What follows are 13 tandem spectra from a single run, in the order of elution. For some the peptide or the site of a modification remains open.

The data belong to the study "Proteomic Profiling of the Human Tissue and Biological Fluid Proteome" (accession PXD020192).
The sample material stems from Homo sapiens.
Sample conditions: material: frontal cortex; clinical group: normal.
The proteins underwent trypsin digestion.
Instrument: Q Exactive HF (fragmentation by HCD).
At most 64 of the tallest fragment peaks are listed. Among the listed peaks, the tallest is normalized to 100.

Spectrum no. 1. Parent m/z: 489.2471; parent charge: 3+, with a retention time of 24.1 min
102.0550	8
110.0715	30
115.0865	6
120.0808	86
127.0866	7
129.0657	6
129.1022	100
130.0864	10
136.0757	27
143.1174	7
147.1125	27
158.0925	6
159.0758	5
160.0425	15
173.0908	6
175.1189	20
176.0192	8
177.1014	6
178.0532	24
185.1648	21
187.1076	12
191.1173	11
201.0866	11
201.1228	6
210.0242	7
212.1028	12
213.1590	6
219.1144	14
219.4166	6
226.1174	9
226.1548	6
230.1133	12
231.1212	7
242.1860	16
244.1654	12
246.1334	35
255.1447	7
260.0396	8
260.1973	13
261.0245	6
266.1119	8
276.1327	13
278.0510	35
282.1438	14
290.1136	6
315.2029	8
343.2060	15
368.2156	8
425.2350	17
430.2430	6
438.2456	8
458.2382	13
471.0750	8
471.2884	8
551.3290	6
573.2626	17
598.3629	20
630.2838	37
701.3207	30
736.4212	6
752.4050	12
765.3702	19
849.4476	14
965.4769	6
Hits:
1) [Carbamidomethyl]-VIAC[Carbamidomethyl]DGGGGALGHPK - 0.55
Assigned peaks: imm(H) 110.0715 | a1 129.1022 | y1-17 130.0864 | y1 147.1125 | y3(2+) 191.1173 | y2-18 226.1548 | a2 242.1860 | y2 244.1654 | y4 438.2456 | y5 551.3290 | y11 965.4769

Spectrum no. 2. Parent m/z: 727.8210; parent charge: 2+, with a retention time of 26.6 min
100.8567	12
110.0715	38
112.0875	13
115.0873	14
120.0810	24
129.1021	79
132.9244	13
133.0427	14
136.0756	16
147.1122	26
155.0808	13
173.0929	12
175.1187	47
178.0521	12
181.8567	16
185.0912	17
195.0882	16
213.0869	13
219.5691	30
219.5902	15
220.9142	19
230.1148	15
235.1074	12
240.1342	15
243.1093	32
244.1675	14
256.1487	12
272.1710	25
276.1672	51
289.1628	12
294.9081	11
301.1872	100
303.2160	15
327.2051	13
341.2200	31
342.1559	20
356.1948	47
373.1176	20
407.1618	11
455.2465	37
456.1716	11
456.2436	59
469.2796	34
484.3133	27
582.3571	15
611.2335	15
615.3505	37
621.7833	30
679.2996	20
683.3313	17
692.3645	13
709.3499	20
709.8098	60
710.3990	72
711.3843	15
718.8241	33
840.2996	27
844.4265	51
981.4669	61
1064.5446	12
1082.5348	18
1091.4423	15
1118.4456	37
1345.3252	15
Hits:
1) PDC[Carbamidomethyl]THDNPLETR - 0.99
Modifications: carbamidomethylation on C3 | Theoretical neutral mass: 1453.6256 Da | Share of listed intensity explained: 34% | Bonds covered: 8 of 11 | From protein: Sodium/potassium-transporting ATPase subunit alpha-3 (ATP1A3, P13637) | Residues the ladder does not order: D6-N7, P8-E10
Assigned peaks: imm(H) 110.0715 | imm(R-17) 112.0875 | imm(C(cam)) 133.0427 | y1 175.1187 | a2 185.0912 | b2 213.0869 | y2 276.1672 | y6-18(2+) 356.1948 | b3 373.1176 | b5 611.2335 | y5 615.3505 | y10(2+) 621.7833 | y11(2+) 679.2996 | y6-18 711.3843 | precursor-18(2+) 718.8241 | b7 840.2996 | y7 844.4265 | y8 981.4669 | y9 1082.5348

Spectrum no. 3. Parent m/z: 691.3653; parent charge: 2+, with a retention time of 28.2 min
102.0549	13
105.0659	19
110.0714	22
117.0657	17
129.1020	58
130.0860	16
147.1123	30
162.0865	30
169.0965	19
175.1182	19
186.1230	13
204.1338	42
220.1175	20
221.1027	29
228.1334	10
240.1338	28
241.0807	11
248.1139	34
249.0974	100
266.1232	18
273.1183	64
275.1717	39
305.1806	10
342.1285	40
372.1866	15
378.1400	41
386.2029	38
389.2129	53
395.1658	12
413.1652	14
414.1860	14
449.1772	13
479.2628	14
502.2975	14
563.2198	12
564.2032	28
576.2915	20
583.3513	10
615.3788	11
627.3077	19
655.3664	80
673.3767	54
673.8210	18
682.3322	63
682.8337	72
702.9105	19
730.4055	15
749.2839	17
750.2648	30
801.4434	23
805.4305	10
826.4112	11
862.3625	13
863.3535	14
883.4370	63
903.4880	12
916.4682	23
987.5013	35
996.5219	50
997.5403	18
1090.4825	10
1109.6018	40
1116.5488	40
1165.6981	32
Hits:
1) [Carbamidomethyl]-SQLLGSAHEVQR - 0.30
Assigned peaks: imm(E) 102.0549 | imm(H) 110.0714 | a1 117.0657 | y1 175.1182 | b2 273.1183 | b3 386.2029 | y7 826.4112 | y8 883.4370 | y9 996.5219 | y10 1109.6018

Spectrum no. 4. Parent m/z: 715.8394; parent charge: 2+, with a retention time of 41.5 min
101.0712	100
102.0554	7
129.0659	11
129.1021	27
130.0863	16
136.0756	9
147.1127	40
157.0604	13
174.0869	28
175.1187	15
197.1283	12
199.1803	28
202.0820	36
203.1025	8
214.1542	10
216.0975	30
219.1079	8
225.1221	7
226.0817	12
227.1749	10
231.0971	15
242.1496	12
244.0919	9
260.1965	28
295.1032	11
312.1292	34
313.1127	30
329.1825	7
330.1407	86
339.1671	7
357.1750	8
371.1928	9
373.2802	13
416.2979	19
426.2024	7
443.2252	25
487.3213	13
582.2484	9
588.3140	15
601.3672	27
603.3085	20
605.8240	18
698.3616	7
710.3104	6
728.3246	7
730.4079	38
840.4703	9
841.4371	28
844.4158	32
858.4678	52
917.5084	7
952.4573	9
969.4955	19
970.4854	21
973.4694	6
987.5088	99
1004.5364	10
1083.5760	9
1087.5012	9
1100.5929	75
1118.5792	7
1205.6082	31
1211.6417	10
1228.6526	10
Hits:
1) TELNEPLSNEER - 0.75
Assigned peaks: imm(E) 102.0554 | y1 175.1187 | a2 203.1025 | b2 231.0971 | y7 844.4158 | y9 1087.5012

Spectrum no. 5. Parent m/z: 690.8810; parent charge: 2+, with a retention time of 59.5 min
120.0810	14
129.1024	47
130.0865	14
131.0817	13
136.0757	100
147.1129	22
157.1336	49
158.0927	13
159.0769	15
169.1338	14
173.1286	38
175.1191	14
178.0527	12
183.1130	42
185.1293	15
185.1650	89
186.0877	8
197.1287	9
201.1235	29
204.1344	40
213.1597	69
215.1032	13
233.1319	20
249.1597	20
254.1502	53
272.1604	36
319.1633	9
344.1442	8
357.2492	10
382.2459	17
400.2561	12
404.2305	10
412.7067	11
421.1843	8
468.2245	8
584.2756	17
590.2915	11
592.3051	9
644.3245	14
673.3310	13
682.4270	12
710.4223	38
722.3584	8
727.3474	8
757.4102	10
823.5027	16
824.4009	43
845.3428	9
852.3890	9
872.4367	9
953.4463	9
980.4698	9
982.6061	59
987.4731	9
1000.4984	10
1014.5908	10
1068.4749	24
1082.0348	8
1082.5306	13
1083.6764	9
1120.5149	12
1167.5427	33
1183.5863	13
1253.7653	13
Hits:
1) [Carbamidomethyl]-GADSGLLPEPVIR - 0.30
Assigned peaks: a2 158.0927 | y1 175.1191 | b2 186.0877 | y6 710.4223 | y7 823.5027

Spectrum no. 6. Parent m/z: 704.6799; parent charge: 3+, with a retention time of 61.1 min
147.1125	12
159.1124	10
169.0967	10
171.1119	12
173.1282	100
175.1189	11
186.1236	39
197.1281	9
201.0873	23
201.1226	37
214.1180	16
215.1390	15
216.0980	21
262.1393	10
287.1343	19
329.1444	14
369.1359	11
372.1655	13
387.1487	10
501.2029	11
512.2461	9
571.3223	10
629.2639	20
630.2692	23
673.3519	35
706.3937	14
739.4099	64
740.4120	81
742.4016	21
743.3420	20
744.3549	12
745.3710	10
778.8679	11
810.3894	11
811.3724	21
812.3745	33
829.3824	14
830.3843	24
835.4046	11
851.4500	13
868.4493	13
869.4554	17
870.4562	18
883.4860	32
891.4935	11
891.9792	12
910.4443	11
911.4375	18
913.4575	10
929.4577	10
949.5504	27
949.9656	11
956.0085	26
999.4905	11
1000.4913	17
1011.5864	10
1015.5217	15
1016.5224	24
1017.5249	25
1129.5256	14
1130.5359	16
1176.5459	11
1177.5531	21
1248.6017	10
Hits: not identified

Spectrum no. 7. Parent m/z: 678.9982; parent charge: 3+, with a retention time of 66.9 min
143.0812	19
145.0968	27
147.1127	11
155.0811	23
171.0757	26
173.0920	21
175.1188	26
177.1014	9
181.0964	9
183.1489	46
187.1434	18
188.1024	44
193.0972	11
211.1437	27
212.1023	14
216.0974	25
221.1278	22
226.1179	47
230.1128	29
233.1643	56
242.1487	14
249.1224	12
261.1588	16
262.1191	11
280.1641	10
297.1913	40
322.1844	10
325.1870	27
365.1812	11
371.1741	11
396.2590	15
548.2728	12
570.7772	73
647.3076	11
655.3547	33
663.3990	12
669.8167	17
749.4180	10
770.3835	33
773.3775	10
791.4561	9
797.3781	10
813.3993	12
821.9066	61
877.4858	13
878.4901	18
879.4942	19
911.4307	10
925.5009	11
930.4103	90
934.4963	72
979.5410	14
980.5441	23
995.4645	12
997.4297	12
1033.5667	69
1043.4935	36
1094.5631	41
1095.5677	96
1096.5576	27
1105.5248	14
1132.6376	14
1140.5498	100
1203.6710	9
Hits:
1) TAGYPNVNIH[Carbamidomethyl]NFTTSWR - 0.40
Assigned peaks: a2 145.0968 | b2-18 155.0811 | b2 173.0920 | y1 175.1188 | b3-18 212.1023 | b3 230.1128 | y12(2+) 773.3775 | y13-17(2+) 813.3993 | y13(2+) 821.9066 | y7 911.4307 | y8 1105.5248

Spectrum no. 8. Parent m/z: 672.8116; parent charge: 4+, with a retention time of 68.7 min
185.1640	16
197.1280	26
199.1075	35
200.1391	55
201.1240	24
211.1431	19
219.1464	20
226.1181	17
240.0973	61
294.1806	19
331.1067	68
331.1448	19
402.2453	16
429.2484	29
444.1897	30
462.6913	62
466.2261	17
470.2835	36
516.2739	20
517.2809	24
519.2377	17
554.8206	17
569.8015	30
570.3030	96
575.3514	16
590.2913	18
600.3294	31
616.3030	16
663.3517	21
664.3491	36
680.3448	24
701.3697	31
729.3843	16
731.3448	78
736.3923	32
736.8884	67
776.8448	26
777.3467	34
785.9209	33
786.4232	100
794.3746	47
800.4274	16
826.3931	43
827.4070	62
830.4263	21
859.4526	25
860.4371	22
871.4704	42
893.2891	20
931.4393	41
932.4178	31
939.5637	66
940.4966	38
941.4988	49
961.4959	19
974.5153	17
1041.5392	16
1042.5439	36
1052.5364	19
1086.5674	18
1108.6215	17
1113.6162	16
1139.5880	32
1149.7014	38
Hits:
1) [Carbamidomethyl]-GIHFC[Carbamidomethyl]HDLVSLC[Carbamidomethyl]NFHNYDNLR - 0.15
2) GIH[Carbamidomethyl]FC[Carbamidomethyl]HDLVSLC[Carbamidomethyl]NFHNYDNLR - 0.10
3) GIHFC[Carbamidomethyl]H[Carbamidomethyl]DLVSLC[Carbamidomethyl]NFHNYDNLR - 0.10
Same sequence; the site is what is uncertain.
Assigned peaks (first sequence): a2 200.1391 | y3 402.2453 | b7(2+) 462.6913 | y7(2+) 466.2261 | y4 517.2809 | b8(2+) 519.2377 | y5 680.3448 | y12(2+) 776.8448 | y6-17 777.3467 | y6 794.3746 | y13(2+) 826.3931 | y7 931.4393

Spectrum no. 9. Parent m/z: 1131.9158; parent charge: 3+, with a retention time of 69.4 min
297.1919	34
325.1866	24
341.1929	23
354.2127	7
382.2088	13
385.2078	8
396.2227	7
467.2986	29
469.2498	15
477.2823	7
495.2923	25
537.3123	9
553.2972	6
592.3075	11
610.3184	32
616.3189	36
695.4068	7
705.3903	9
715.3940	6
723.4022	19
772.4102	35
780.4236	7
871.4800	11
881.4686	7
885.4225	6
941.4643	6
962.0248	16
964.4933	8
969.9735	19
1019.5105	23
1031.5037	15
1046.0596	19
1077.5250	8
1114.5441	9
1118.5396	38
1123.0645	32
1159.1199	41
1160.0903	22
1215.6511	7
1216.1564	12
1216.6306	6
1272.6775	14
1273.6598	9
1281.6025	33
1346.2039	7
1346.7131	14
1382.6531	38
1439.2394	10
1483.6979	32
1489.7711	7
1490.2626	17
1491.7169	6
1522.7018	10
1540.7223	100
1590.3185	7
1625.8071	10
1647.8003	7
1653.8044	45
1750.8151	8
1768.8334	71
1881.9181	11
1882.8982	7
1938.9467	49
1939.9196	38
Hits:
1) SQSLTN[Deamidated]AFNLPEPAPPRPSLSQDEVKAETIR - 0.80
Assigned peaks: y17(2+) 962.0248 | y19(2+) 1046.0596 | b10 1077.5250 | y21(2+) 1159.1199 | y22(2+) 1215.6511 | y22(2+) 13C 1216.1564 | y23(2+) 1272.6775 | y24(2+) 1346.2039 | y24(2+) 13C 1346.7131 | b13-18 1382.6531 | y26(2+) 1439.2394 | y27(2+) 1489.7711 | y27(2+) 13C 1490.2626 | b16-18 1647.8003

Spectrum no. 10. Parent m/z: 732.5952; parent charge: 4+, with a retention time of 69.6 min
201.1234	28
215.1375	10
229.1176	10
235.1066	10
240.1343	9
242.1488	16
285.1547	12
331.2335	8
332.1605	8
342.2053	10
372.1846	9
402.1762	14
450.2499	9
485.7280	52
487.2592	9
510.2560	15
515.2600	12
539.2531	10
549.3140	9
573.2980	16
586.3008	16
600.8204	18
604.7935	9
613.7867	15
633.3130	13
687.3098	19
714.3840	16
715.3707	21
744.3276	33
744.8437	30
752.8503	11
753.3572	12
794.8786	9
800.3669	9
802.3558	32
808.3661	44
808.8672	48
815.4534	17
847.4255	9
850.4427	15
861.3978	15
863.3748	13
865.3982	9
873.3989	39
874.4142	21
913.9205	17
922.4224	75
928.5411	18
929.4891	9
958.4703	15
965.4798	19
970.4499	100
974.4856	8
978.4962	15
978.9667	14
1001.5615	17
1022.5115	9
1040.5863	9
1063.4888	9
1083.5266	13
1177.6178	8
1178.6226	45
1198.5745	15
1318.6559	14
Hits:
1) STDRLPSAHTC[Carbamidomethyl]FNQLDLPAYESFEK at M+1 - 0.90
Modifications: carbamidomethylation on C11 | Theoretical neutral mass: 2925.3603 Da | Share of listed intensity explained: 54% | Bonds covered: 12 of 24 | From protein: E3 ubiquitin-protein ligase HUWE1 (HUWE1, Q7Z6Z7) | Residues the ladder does not order: S1-L5, P6-H9, T10-C11, Y20-E21, S22-K25
Assigned peaks: internal LD-28 201.1234 | internal LD 229.1176 | internal AY 235.1066 | internal QL 242.1488 | internal PAY 332.1605 | y8(2+) 485.7280 | y4 510.2560 | b14(3+) 539.2531 | b5 573.2980 | b11(2+) 613.7867 | b12(2+) 687.3098 | b13(2+) 744.3276 | y6 802.3558 | b14(2+) 808.3661 | b14(2+) 13C 808.8672 | y7 873.3989 | b16-17(2+) 913.9205 | b16(2+) 922.4224 | b9 965.4798 | y8 970.4499 | b17(2+) 978.9667 | y9 1083.5266 | y10 1198.5745

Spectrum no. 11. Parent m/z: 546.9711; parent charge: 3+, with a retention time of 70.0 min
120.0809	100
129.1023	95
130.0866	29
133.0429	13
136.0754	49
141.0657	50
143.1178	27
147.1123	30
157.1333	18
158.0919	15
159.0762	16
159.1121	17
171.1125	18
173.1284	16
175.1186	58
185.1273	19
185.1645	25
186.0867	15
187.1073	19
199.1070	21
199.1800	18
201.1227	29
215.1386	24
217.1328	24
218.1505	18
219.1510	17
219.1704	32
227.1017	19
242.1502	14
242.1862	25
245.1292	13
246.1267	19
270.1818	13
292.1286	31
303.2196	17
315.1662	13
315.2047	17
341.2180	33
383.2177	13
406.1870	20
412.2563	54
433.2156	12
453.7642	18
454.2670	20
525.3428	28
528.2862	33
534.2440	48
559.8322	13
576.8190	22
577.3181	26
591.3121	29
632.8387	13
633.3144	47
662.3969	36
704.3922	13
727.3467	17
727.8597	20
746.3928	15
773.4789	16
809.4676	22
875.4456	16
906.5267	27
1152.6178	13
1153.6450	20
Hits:
1) [Carbamidomethyl]-VLAALPAAELVQAC[Carbamidomethyl]R - 0.75
Assigned peaks: a1 129.1023 | imm(C(cam)) 133.0429 | y1-17 158.0919 | y1 175.1186 | a2 242.1862 | b2 270.1818 | b3 341.2180 | y3 406.1870 | b4 412.2563 | b5 525.3428 | y4 534.2440 | y5 633.3144 | y6 746.3928 | y7 875.4456

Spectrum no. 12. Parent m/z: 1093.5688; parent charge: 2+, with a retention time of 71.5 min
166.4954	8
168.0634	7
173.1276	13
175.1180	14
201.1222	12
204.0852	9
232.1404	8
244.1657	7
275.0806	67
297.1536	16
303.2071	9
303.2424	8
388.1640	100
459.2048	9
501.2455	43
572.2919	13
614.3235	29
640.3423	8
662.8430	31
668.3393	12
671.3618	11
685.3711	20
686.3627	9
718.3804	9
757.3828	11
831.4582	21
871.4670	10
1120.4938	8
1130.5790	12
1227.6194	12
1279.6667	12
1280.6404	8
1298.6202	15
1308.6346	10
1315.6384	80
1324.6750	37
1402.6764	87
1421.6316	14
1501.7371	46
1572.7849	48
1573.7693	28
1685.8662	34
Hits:
1) NC[Carbamidomethyl]LILAVSPANSDLANSDALK - 0.90
Modifications: carbamidomethylation on C2 | Theoretical neutral mass: 2185.1049 Da | Share of listed intensity explained: 64% | Bonds covered: 9 of 20 | From protein: Dynamin-1 (DNM1, Q05193) | Residues the ladder does not order: N1-C2, P9-D13, A15-K21
Assigned peaks: b2 275.0806 | b3 388.1640 | b4 501.2455 | b5 614.3235 | b6-17 668.3393 | b6 685.3711 | y7 718.3804 | y8 831.4582 | b8 871.4670 | y13-17 1298.6202 | y13 1315.6384 | y14 1402.6764 | y15 1501.7371 | y16 1572.7849 | y17 1685.8662

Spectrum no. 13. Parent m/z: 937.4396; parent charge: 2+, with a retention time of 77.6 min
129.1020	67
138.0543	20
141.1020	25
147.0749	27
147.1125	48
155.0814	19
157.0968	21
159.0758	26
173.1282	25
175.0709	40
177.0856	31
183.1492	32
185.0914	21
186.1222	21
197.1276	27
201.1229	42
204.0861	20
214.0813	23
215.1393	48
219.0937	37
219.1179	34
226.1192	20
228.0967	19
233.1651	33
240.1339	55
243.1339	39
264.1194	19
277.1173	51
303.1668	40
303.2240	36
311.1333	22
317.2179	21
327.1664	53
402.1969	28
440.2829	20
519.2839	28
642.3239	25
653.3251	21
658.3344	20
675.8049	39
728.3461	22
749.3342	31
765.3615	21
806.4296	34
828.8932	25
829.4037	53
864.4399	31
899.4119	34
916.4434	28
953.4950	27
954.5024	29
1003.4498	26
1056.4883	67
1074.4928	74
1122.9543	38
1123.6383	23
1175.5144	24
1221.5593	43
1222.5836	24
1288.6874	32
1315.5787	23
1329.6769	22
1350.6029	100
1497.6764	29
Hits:
1) ELTEEK[Carbamidomethyl]ESAFEFLSSA - 0.30
2) ELTEEKE[Carbamidomethyl]SAFEFLSSA - 0.15
3) ELTEE[Carbamidomethyl]KESAFEFLSSA - 0.10
4) ELTE[Carbamidomethyl]EKESAFEFLSSA - 0.10
Same sequence; the site is what is uncertain.
Assigned peaks (first sequence): y2-18 159.0758 | y2 177.0856 | a2 215.1393 | b2 243.1339 | y3 264.1194 | internal K[Carbamidomethyl]ES 402.1969 | y6 653.3251 | b11(2+) 675.8049 | b12(2+) 749.3342 | b7-17 899.4119 | b7 916.4434 | b8 1003.4498 | b9-18 1056.4883 | b9 1074.4928 | b10 1221.5593 | b11 1350.6029 | b12 1497.6764